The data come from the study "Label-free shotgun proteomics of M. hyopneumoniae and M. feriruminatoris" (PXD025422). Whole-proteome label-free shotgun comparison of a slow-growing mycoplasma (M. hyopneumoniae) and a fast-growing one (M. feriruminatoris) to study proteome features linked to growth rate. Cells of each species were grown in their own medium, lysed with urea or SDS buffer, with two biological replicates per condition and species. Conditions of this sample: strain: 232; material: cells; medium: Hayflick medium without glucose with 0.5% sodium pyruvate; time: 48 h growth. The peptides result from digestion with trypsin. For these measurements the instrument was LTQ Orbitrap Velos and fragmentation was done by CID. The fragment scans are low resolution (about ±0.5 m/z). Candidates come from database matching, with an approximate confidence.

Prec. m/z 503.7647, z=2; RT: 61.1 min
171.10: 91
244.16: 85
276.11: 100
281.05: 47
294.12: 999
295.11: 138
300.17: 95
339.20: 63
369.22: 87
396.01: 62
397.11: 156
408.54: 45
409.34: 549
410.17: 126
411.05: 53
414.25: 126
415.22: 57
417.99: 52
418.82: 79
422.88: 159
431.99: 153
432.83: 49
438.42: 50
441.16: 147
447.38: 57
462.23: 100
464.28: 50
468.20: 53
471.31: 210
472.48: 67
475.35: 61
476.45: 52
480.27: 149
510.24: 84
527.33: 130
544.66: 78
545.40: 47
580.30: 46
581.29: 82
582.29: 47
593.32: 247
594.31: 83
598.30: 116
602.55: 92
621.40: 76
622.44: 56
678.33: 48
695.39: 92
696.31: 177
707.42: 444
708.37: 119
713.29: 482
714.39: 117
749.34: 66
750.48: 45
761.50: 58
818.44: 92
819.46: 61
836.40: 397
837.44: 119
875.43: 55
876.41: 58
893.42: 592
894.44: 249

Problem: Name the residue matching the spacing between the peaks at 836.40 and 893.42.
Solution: The gap comes to 57.02. The residue that fits is glycine (G), residue mass 57.02.

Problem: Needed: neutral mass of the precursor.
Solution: 1005.515 Da, which is the difference m/z − 1.00728 multiplied by 2.

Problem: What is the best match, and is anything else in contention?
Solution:
  LGENLADFK (very strong)

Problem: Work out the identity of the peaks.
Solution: [(171.10, "b2"), (276.11, "y2-H2O"), (294.12, "y2"), (300.17, "b3"), (397.11, "b4-NH3"), (409.34, "y3"), (410.17, "y3 13C"), (414.25, "b4"), (418.82, "y7 2+"), (447.38, "y8 2+"), (462.23, "y4-H2O"), (480.27, "y4"), (510.24, "b5-NH3"), (527.33, "b5"), (580.30, "b6-H2O"), (581.29, "b6-NH3"), (593.32, "y5"), (594.31, "y5 13C"), (598.30, "b6"), (695.39, "b7-H2O"), (696.31, "b7-NH3"), (707.42, "y6"), (708.37, "y6 13C"), (713.29, "b7"), (714.39, "b7 13C"), (818.44, "y7-H2O"), (836.40, "y7"), (837.44, "y7 13C"), (875.43, "y8-H2O"), (876.41, "y8-NH3"), (893.42, "y8"), (894.44, "y8 13C")]

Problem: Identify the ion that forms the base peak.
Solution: Assignment for m/z 294.12: y2, i.e. the last 2 residues (FK), charge 1+.

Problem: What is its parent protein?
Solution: Uncharacterized protein (mhp124, Q601S7, Mesomycoplasma hyopneumoniae), residues 89 to 97.